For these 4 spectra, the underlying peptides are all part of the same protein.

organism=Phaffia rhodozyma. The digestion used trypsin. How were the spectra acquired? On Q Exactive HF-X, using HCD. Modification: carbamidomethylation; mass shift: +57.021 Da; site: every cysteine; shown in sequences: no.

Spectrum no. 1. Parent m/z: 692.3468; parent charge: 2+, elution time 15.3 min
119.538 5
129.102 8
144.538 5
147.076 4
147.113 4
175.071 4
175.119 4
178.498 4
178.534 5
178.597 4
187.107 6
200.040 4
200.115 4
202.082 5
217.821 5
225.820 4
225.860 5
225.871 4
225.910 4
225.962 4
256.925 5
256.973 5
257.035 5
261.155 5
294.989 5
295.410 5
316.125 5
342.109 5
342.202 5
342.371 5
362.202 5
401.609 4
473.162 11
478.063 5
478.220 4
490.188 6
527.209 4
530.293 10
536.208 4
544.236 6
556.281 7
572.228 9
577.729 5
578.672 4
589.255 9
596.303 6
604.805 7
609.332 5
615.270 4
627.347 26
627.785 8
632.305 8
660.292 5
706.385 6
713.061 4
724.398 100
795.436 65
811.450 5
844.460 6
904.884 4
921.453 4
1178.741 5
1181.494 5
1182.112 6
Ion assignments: 129.102 [y1-H2O], 147.076 [a2], 147.113 [y1], 175.071 [b2], 202.082 [internal SN], 261.155 [y2], 316.125 [internal SNN], 362.202 [y3], 473.162 [b5-NH3], 490.188 [b5], 530.293 [y5], 572.228 [b6-NH3], 589.255 [b6], 596.303 [y12-H2O++], 609.332 [y6-H2O], 627.347 [y6], 660.292 [b7], 706.385 [y7-H2O], 724.398 [y7], 795.436 [y8]
Likeliest peptide: SSSNNVAPPPATNK
P(correct): 99%

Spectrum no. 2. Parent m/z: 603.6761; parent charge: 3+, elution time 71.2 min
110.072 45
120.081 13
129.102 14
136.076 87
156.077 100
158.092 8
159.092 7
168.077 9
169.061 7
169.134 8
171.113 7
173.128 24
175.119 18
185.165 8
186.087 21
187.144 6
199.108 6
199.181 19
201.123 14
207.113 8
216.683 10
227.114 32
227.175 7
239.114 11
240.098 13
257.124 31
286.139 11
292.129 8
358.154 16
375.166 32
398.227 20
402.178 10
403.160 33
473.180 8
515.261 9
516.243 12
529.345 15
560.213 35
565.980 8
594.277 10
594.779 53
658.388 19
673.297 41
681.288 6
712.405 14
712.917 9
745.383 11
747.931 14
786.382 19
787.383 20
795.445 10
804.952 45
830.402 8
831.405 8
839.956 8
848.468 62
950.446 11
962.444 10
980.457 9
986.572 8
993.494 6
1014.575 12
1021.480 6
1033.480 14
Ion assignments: 110.072 [immonium H], 136.076 [immonium Y], 158.092 [y1-NH3], 173.128 [a2], 175.119 [y1], 201.123 [b2], 398.227 [y6++], 529.345 [y4], 565.980 [y14+++], 658.388 [y5], 712.405 [y11++], 747.931 [y12++], 795.445 [y6], 804.952 [y13++], 839.956 [y14-NH3++], 848.468 [y14++], 986.572 [a9], 1014.575 [b9]
Likeliest peptide: LSNAIRPYVHELQLR
P(correct): 99%

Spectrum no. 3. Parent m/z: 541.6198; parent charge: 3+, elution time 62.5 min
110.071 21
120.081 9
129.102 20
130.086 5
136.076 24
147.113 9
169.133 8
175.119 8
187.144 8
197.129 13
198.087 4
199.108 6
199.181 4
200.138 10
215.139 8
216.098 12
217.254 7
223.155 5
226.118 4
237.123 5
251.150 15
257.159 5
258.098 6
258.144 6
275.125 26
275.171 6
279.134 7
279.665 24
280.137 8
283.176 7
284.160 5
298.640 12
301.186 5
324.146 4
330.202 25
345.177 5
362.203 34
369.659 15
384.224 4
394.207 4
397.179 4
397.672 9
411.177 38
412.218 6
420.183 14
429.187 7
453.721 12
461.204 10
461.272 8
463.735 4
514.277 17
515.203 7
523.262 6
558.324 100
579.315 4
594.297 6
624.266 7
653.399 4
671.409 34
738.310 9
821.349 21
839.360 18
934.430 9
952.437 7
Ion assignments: 110.071 [immonium H], 129.102 [y1-H2O], 130.086 [y1-NH3], 136.076 [immonium Y], 147.113 [y1], 169.133 [internal PV-CO], 187.144 [internal TI-CO], 197.129 [internal PV], 198.087 [internal NT-H2O], 215.139 [internal TI], 216.098 [internal NT], 257.159 [y2-H2O], 258.144 [y2-NH3], 275.125 [b2], 275.171 [y2], 279.665 [y5++], 284.160 [internal PVS], 324.146 [internal HW], 345.177 [y3-NH3], 362.203 [y3], 369.659 [b5++], 411.177 [b6-H2O++], 412.218 [internal PVSQ], 420.183 [b6++], 461.204 [b3], 461.272 [y4], 558.324 [y5], 624.266 [b4], 653.399 [y6-H2O], 671.409 [y6], 738.310 [b5], 821.349 [b6-H2O], 839.360 [b6], 934.430 [b7-H2O], 952.437 [b7]
Likeliest peptide: HHWYNTIIPVSQK
P(correct): 99%

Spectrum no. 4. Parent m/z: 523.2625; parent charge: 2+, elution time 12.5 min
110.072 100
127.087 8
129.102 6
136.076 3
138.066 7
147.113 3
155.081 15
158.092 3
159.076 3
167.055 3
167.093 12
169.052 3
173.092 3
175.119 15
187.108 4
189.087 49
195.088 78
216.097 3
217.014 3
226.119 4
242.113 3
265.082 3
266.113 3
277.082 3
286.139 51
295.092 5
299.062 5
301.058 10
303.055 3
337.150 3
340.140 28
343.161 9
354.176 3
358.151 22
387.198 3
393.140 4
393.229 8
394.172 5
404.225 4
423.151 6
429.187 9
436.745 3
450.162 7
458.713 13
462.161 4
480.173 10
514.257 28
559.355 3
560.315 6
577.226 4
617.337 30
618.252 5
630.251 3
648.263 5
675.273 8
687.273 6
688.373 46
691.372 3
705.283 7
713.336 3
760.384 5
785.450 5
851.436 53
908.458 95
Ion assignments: 110.072 [immonium H], 136.076 [immonium Y], 158.092 [y1-NH3], 159.076 [internal AS], 167.093 [a2], 175.119 [y1], 195.088 [b2], 340.140 [b3-H2O], 358.151 [b3], 387.198 [y4-NH3], 404.225 [y4], 429.187 [b4], 514.257 [precursor-H2O++], 560.315 [y6], 617.337 [y7], 688.373 [y8], 713.336 [b8], 851.436 [y9], 908.458 [y10]
Likeliest peptide: HGYAGGVASAR
P(correct): 99%

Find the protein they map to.
Uncharacterized protein (A0A0F7SVB6).

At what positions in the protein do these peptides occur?
SSSNNVAPPPATNK (13-26), LSNAIRPYVHELQLR (212-226), HHWYNTIIPVSQK (286-298), HGYAGGVASAR (306-316).

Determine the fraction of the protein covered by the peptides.
Out of 940 residues, 53; that is 6%.